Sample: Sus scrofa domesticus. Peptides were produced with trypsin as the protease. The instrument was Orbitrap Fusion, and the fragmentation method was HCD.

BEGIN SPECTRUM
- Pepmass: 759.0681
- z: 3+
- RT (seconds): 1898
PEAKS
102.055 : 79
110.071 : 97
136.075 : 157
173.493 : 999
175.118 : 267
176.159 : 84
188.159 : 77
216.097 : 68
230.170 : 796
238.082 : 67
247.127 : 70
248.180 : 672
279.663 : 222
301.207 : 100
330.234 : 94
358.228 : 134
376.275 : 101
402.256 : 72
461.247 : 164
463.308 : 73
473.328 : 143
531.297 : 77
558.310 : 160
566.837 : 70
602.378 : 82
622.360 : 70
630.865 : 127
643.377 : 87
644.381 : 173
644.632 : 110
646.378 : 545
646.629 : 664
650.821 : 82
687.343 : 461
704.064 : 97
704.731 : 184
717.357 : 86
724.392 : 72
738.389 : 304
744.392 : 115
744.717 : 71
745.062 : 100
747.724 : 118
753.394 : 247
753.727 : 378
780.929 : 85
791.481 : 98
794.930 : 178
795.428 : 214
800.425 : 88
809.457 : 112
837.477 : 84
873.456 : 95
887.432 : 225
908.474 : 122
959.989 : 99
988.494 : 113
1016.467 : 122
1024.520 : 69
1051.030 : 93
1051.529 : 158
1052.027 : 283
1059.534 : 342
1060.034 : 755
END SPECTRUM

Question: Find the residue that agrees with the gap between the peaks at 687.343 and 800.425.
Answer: A residue mass of 113.084, that of leucine or isoleucine (L/I), matches the observed gap of 113.082.

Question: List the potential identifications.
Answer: (tmt)-ATEGEGSEQK(tmt)IPEATNR
Estimated probability: 0.99

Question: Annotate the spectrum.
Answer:
m/z 102.055: E immonium
m/z 175.118: y1
m/z 230.170: tag ion
m/z 301.207: b1
m/z 402.256: b2
m/z 461.247: y4
m/z 531.297: b3
m/z 643.377: y9^2+
m/z 687.343: y6
m/z 717.357: b5
m/z 738.389: b10^2+
m/z 753.394: parent-NH3^3+
m/z 753.727: parent-NH3^3+ isotope
m/z 794.930: b11^2+
m/z 795.428: b11^2+ isotope
m/z 800.425: y7
m/z 1051.030: b16^2+
m/z 1051.529: b16^2+ isotope
m/z 1052.027: b16^2+ 2nd isotope